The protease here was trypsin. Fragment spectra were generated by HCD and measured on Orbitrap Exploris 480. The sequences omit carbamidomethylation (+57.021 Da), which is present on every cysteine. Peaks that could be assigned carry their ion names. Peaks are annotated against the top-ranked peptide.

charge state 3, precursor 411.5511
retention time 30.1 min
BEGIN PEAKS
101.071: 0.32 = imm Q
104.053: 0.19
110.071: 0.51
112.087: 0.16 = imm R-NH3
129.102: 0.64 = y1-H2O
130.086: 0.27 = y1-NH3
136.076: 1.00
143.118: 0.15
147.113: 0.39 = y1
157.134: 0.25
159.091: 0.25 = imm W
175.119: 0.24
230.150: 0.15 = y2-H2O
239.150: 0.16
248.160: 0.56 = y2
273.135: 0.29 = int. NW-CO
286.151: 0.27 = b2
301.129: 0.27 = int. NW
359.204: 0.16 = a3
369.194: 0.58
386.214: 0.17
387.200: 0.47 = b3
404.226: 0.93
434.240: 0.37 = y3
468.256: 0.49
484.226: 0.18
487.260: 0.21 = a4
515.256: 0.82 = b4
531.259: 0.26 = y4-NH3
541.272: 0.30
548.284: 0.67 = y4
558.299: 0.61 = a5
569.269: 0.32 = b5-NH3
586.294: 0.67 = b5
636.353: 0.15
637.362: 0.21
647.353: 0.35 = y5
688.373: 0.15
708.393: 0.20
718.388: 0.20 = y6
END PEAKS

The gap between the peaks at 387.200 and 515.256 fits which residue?
The gap amounts to 128.056; the matching residue is glutamine (Q) at residue mass 128.059.

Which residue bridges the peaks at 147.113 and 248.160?
The two peaks differ by 101.047; this matches threonine (T), residue mass 101.048.

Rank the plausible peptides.
RETQAVNWTK 99%

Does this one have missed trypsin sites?
1 found, after R1.

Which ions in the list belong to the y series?
y1, y2, y3, y4, y5 and y6.

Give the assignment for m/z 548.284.
The m/z 548.284 peak is y4, meaning the last 4 residues (NWTK), charge 1+.

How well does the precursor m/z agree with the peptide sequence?
The mass error is +0.4 ppm, as the calculated m/z is 411.5509.